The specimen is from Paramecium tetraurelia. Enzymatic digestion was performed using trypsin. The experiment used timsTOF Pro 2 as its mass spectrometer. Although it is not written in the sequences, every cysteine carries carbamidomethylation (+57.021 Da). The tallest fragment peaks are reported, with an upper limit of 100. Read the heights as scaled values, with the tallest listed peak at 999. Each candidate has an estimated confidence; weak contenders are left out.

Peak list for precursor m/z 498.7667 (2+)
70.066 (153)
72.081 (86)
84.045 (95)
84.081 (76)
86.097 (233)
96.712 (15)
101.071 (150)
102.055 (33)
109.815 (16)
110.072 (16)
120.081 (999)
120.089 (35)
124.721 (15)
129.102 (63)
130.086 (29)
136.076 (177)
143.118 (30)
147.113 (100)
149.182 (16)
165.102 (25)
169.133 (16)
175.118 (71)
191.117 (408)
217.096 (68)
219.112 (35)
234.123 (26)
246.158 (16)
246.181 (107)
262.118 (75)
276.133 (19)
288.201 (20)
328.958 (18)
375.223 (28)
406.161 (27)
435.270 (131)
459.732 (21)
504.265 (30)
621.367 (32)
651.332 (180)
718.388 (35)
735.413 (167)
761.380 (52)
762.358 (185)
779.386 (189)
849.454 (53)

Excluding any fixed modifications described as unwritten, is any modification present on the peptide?
No, none to report.

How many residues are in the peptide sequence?
Residue count: 8.

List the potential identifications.
FNNSVFIR - firm

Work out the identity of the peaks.
175.118: y1 +R, 288.201: y2 +I, 435.270: y3 +F, 621.367: y5 +SV, 735.413: y6 +N, 849.454: y7 +N, 262.118: b2 +FN, 718.388: y6-NH3, 234.123: a2, 72.081: imm. V, 86.097: imm. L/I, 120.081: imm. F
Probable second peptide in the scan: AFQFEEVK, charge 2, m/z 499.25; its peaks: 147.113: y1, 219.112: b2, 246.181: y2, 375.223: y3, 504.265: y4, 651.332: y5, 779.386: y6